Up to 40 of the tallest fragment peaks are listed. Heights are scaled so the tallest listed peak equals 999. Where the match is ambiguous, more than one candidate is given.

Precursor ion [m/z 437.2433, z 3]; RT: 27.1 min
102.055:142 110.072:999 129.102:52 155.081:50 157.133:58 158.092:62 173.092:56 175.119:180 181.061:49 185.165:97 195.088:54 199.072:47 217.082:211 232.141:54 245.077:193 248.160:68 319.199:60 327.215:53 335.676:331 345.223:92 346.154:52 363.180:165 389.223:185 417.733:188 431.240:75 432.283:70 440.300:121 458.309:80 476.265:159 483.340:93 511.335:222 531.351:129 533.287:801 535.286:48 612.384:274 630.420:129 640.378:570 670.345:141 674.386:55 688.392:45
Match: RGLLAEHGIMGR
Confidence: 99%
Chemical formula: C55H96N20O15S; Theoretical neutral mass: 1308.7085 Da; Precursor error: -0.3 ppm; Intensity explained: 76%; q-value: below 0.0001; Species: Frankia alni; Neutral mass: 1308.708 Da; Residues whose order the peaks leave open: R1-L3
Peak annotations: 102.06 (Imm-E), 110.07 (Imm-H), 158.09 (y1-NH3), 175.12 (y1), 195.09 (int. HG), 232.14 (y2), 327.22 (b3), 335.68 (y6(2+)), 346.15 (y3-NH3), 363.18 (y3), 389.22 (b7(2+)), 417.73 (b8(2+)), 431.24 (prec-H2O(3+)), 440.30 (b4), 476.27 (y4), 483.34 (a5), 511.34 (b5), 533.29 (y5), 612.38 (a6), 640.38 (b6), 670.35 (y6)

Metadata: Sample source (organism): Frankia alni ACN14a. Experimental condition: strain: ACN14a. Protein cleavage by trypsin. The mass spectrometer used for acquisition was Q Exactive.